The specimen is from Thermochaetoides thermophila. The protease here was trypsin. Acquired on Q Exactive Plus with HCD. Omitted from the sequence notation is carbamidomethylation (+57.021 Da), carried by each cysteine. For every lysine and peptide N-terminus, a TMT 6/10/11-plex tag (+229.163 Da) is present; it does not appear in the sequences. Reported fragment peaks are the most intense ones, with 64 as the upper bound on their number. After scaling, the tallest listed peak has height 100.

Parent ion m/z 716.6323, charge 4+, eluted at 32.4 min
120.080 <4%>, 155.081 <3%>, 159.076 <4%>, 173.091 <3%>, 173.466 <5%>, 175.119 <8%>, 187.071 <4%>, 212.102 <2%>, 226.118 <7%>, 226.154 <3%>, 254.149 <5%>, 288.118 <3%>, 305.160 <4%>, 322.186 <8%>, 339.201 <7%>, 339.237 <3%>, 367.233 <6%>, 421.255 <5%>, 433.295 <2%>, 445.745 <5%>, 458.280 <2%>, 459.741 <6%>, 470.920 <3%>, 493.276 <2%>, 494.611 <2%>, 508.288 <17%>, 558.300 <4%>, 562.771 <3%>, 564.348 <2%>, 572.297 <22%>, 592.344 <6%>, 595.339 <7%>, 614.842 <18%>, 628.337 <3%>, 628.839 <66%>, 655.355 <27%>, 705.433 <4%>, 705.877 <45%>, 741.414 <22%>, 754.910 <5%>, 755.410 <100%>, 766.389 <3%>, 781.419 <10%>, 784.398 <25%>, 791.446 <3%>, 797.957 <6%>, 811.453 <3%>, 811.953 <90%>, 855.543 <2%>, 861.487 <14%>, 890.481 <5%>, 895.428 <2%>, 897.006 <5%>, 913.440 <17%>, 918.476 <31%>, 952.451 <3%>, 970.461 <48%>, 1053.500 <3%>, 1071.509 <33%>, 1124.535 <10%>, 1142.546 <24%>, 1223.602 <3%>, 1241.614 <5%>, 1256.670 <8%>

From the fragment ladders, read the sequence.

The neutral mass is 2862.500 Da for the 4+ precursor at m/z 716.6323.

y ions in order from the C-terminus, measured from water plus a proton (19.018):
y1 175.119: +156.101 = R
y2 322.186: +147.067 = F
y3 421.255: +99.069 = V
y4 508.288: +87.033 = S
y5 655.355: +147.067 = F
y6 784.398: +129.043 = E
y7 913.440: +129.042 = E
y8 970.461: +57.021 = G
y9 1071.509: +101.048 = T
y10 1142.546: +71.037 = A
y11 1241.614: +99.068 = V
Intact peptide (MH+) less the final y ion: 1621.89 = an unresolved gap

Start at 1.007 (a proton) and follow the b series from the N-terminus:
b2 458.280: +457.273 = a gap that may be D + L/I, or E + V, or M + P, after taking off the terminal +229.16 (this step gives no order)
b3 595.339: +137.059 = H
b4 781.419: +186.080 = W
b5 918.476: +137.057 = H
b? 1256.670: +338.194 = an unresolved gap

Joining the ladders at b 1256.670 and y 1241.614: 366.23 = an unresolved gap

Result: {457.273}HWH{338.194}{366.23}VATGEEFSVFR, incomplete where a mass is shown.

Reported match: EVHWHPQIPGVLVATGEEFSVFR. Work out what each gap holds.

Gap 457.273 -> (tmt)-EV (457.274)
Gap 338.194 -> PQI (338.195)
Gap 366.23 -> PGVL (366.227)
Whole peptide: calculated 2862.502 Da, measured 2862.500.

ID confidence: confident, 99%
Fragment assignments:
- Imm-F, 120.080
- internal PG, 155.081
- internal TG, 159.076
- internal AT, 173.091
- y1, 175.119
- internal GE, 187.071
- internal PQ, 226.118
- internal PGV, 254.149
- internal TGE, 288.118
- y2-NH3, 305.160
- y2, 322.186
- internal PQI, 339.201
- internal IPGV, 367.233
- y3, 421.255
- b2, 458.280
- b5 2+, 459.741
- b10 3+, 470.920
- internal PQIPG, 493.276
- y4, 508.288
- y10-H2O 2+, 562.771
- b7 2+, 572.297
- internal PQIPGV, 592.344
- b3, 595.339
- b8 2+, 628.839
- y5, 655.355
- b10 2+, 705.877
- b11 2+, 755.410
- y6-H2O, 766.389
- b4, 781.419
- y6, 784.398
- b12 2+, 811.953
- b13 2+, 861.487
- a5, 890.481
- y7-H2O, 895.428
- b14 2+, 897.006
- y7, 913.440
- b5, 918.476
- y8-H2O, 952.451
- y8, 970.461
- y9-H2O, 1053.500
- y9, 1071.509
- y10-H2O, 1124.535
- y10, 1142.546
- y11-H2O, 1223.602
- y11, 1241.614
- b8, 1256.670